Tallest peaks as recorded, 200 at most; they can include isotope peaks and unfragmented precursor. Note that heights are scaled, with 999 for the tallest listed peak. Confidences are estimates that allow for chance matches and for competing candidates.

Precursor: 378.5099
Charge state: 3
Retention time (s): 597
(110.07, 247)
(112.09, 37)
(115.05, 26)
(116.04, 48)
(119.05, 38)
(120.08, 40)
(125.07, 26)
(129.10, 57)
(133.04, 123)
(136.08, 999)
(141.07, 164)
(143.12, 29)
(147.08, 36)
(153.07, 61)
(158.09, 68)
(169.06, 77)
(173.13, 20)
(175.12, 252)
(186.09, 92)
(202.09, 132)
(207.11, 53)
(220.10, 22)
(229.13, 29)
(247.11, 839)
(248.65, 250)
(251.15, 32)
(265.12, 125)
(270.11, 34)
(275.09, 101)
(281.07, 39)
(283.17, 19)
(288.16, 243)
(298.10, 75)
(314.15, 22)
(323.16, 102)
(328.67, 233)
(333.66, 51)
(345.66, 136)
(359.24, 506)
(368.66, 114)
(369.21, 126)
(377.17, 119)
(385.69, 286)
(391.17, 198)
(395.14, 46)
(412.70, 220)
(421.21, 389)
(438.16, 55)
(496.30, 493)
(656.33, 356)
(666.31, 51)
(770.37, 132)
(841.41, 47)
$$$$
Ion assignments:
| m/z | ion |
|---|---|
| 175.12 | y1 +R |
| 359.24 | y3 +LA |
| 496.30 | y4 +H |
| 248.65 | y4^2 |
| 656.33 | y5 +C[Carbamidomethyl] |
| 328.67 | y5^2 |
| 770.37 | y6 +N |
| 385.69 | y6^2 |
| 841.41 | y7 +A |
| 421.21 | y7^2 |
| 158.09 | y1-17 |
| 229.13 | y2-17 |
| 412.70 | y7-17^2 |
| 265.12 | a2 |
| 186.09 | int AN |
| 251.15 | int HL |
| 298.10 | int C[Carbamidomethyl]H |
| 110.07 | immonium H |
| 112.09 | immonium R-17 |
| 133.04 | immonium C(cam) |
| 136.08 | immonium Y |
Proposed peptide: EYANC[Carbamidomethyl]HLAR, probability 0.99
Molecular formula: C47H72N16O15S
Precursor error: -0.4 ppm
Cleavages seen: 6 of 8
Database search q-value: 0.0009
Source protein: Serotransferrin (TF, P02787)
Residues: 592-600
Taxon: Homo sapiens
Cleavage: one end was not made by the enzyme

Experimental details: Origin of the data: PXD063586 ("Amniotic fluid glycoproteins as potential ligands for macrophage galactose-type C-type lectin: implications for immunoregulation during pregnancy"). organism=Homo sapiens. Enzyme used for proteolysis: trypsin. Data were collected on Orbitrap Exploris 480.